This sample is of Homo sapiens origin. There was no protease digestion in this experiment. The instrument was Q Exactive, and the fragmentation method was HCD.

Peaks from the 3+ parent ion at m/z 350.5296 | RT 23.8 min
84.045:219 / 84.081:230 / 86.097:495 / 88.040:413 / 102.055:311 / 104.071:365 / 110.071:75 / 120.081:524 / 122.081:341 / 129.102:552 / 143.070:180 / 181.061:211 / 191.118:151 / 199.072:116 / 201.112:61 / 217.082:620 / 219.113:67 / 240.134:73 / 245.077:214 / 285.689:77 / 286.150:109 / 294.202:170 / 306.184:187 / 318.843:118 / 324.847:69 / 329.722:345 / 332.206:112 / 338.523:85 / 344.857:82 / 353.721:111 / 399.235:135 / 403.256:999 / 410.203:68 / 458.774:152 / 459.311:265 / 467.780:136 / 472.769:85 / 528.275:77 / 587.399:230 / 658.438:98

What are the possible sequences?
DEFAKGRKV
Probability correct: 0.99
Runners-up: none

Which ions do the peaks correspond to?
mz,ion
84.045,Imm-E-H2O
84.081,Imm-K-NH3
88.040,a1
102.055,Imm-E
120.081,Imm-F
191.118,internal FA-CO
217.082,a2
219.113,internal FA
245.077,b2
285.689,y5-NH3++
294.202,y5++
329.722,y6++
344.857,prec-NH3+++
403.256,y7++
458.774,y8-H2O++
459.311,y4
467.780,y8++
587.399,y5
658.438,y6

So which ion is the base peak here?
m/z: 403.256 | Ion: y7++ | Description: the last 7 residues (FAKGRKV), charge 2+

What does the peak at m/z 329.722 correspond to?
m/z 329.722 is due to y6++, that is, the last 6 residues (AKGRKV), charge 2+.